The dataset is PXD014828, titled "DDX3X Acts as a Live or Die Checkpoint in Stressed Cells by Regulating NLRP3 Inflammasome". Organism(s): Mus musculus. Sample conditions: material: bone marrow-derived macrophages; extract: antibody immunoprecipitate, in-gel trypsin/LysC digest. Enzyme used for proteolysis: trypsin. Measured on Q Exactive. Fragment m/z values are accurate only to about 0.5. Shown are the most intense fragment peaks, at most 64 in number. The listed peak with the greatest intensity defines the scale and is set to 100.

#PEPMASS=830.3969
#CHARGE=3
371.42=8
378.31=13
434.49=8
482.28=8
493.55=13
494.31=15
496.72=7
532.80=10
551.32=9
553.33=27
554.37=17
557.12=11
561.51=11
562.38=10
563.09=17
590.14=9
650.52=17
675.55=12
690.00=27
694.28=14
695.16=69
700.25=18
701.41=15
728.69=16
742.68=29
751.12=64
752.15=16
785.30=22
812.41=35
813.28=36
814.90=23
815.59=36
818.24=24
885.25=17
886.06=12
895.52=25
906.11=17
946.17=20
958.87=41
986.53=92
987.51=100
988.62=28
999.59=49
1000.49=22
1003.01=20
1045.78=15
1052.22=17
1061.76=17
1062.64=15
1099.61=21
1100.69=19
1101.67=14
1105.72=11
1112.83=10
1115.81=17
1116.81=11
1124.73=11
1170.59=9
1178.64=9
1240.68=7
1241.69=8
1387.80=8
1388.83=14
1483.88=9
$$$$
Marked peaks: no ion series assigned
Assignment: none found
Precursor neutral mass: 2488.169 Da